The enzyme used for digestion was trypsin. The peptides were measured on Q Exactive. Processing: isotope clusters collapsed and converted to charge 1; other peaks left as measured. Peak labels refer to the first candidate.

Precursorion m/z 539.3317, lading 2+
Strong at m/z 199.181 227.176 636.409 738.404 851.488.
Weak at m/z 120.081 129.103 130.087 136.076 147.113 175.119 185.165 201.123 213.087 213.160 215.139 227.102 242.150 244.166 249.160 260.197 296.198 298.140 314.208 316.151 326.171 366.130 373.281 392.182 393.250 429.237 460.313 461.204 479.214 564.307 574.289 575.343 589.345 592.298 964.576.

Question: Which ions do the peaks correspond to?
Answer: 147.113 is y1, 260.197 is y2, 373.281 is y3, 460.313 is y4, 575.343 is y5, 738.404 is y6, 851.488 is y7, 964.576 is y8, 227.176 is b2, 129.103 is y1-H2O, 130.087 is y1-NH3, 199.181 is a2, 201.123 is SL internal, 296.198 is SLL-H2O internal, 298.140 is DSL-H2O internal, 314.208 is SLL internal, 316.151 is DSL internal, 366.130 is YDS internal, 392.182 is LYD internal, 429.237 is DSLL internal, 479.214 is LYDS internal, 136.076 is immonium Y

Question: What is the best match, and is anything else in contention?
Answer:
- LILYDSLLK, 0.99

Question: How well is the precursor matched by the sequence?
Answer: The calculated m/z comes out at 539.3314, for an error of +0.6 ppm.

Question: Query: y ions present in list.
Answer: y1, y2, y3, y4, y5, y6, y7 and y8.

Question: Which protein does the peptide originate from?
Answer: C2 domain-containing protein (Tb11.02.1980, Q385X5), residues 45 to 53.